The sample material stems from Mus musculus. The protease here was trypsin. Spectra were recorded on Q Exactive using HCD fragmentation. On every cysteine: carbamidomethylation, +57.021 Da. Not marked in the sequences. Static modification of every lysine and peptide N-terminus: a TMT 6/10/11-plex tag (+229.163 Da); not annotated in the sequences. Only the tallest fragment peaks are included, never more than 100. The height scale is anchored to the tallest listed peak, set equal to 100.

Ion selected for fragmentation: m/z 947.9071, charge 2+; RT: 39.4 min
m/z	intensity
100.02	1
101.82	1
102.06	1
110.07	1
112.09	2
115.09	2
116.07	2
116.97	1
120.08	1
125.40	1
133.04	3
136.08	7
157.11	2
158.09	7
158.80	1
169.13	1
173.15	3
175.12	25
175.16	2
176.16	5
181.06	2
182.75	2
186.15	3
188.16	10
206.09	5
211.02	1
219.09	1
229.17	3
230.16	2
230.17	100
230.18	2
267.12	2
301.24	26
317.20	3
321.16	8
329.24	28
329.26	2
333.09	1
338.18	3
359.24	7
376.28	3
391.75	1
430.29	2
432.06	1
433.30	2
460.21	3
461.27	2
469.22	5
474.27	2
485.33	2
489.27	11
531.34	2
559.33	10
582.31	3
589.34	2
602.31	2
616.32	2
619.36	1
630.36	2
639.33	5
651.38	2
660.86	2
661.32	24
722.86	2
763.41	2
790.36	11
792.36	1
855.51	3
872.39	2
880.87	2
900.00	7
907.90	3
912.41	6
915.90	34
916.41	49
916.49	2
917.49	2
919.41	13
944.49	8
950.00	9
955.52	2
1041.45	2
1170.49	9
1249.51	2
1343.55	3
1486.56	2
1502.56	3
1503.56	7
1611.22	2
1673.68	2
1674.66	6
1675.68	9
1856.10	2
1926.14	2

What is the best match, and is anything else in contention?
VCGDEECSM(ox)LMYR
ID confidence: 99%

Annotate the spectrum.
102.06 -> Imm-E; 112.09 -> Imm-R-NH3; 133.04 -> Imm-C(cam); 136.08 -> Imm-Y; 157.11 -> y1-H2O; 158.09 -> y1-NH3; 175.12 -> y1; 230.17 -> tag ion; 301.24 -> a1; 321.16 -> y2-NH3; 329.24 -> b1; 333.09 -> CGD internal; 338.18 -> y2; 461.27 -> a2; 469.22 -> y3; 489.27 -> b2; 582.31 -> y4; 661.32 -> b4; 790.36 -> b5; 912.41 -> y7-CH4SO; 915.90 -> precursor-CH4SO²⁺; 916.41 -> precursor-CH4SO²⁺ iso1; 919.41 -> b6; 1041.45 -> y8-CH4SO; 1170.49 -> y9-CH4SO; 1249.51 -> b9-CH4SO; 1502.56 -> y12-CH4SO

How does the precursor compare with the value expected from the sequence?
The deviation from the calculated m/z of 947.9039 is +3.4 ppm.